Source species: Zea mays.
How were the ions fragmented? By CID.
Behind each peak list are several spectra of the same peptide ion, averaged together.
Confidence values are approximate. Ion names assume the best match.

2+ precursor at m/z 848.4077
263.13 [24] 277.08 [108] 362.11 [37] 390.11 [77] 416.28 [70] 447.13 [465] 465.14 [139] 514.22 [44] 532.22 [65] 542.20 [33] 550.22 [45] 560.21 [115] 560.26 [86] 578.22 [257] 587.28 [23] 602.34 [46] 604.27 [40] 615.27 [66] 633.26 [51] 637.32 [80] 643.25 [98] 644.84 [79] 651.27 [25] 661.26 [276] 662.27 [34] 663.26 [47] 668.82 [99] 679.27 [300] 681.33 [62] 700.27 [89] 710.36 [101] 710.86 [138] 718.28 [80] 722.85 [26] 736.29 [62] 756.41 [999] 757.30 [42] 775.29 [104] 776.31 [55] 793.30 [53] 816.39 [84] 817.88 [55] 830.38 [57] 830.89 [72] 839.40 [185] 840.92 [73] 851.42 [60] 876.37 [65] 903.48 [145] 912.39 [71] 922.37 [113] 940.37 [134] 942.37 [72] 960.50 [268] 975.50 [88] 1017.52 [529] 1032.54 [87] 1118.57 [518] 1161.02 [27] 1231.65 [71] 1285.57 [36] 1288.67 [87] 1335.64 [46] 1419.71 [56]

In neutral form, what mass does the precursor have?
1694.801 Da [(m/z − 1.00728) × 2].

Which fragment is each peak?
277.08	b_2
390.11	b_3-18
416.28	y_4
447.13	b_4-18
465.14	b_4
514.22	b_5-64
550.22	a_5
560.21	b_5-18
578.22	b_5
602.34	y_6
615.27	b_6-64
644.84	y_14^2
651.27	a_6
661.26	b_6-18
662.27	b_6-18+i
679.27	b_6
710.36	y_15^2
710.86	y_15^2+i
718.28	b_7-18
736.29	b_7
756.41	y_8
775.29	b_8-18
776.31	b_8-18+i
793.30	b_8
816.39	precursor-64^2
839.40	precursor-18^2
876.37	b_9-64
903.48	y_9
912.39	a_9
922.37	b_9-18
940.37	b_9
960.50	y_10
1017.52	y_11
1118.57	y_12
1231.65	y_13
1288.67	y_14
1419.71	y_15

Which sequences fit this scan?
EM[Oxidation]MGLTGGFPGGEVGLK - almost certain, 98%

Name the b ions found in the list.
b2, b4, b5, b6, b7, b8 and b9.

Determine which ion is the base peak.
The annotation at m/z 756.41 is y_8, which stands for the last 8 residues (PGGEVGLK), charge 1+.

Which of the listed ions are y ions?
y4, y6, y8, y9, y10, y11, y12, y13, y14 and y15.